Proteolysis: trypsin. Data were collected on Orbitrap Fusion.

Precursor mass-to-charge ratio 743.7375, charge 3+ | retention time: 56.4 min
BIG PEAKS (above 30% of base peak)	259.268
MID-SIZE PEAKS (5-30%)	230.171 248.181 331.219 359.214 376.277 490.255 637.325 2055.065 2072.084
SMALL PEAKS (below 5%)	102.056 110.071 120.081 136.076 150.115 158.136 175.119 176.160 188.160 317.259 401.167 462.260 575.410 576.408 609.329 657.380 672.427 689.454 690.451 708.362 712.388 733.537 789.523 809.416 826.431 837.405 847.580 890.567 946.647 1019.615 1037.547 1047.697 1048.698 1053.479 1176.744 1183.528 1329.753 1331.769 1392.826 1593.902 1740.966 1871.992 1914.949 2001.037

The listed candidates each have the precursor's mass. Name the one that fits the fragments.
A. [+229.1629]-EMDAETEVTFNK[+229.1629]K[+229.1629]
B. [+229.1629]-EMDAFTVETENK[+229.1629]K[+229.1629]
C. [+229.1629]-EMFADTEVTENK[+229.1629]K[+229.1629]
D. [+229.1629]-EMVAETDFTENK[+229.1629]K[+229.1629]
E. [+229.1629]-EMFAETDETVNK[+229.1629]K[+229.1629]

[+229.1629]-EMFAETDETVNK[+229.1629]K[+229.1629], option E. Matched b and y ion counts: 5 for A, 5 for B, 9 for C, 5 for D and 13 for E.

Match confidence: firm
Peak assignments: 376.277 [y1]; 733.537 [y2]; 847.580 [y3]; 946.647 [y4]; 1047.697 [y5]; 1176.744 [y6]; 1392.826 [y8]; 359.214 [b1]; 490.255 [b2]; 637.325 [b3]; 708.362 [b4]; 837.405 [b5]; 1053.479 [b7]; 331.219 [a1]; 462.260 [a2]; 609.329 [a3]; 672.427 [internal TVNK[+229.1629]]; 102.056 [Imm-E]; 120.081 [Imm-F]; 230.171 [whole tag]; 1048.698 [y5 iso1]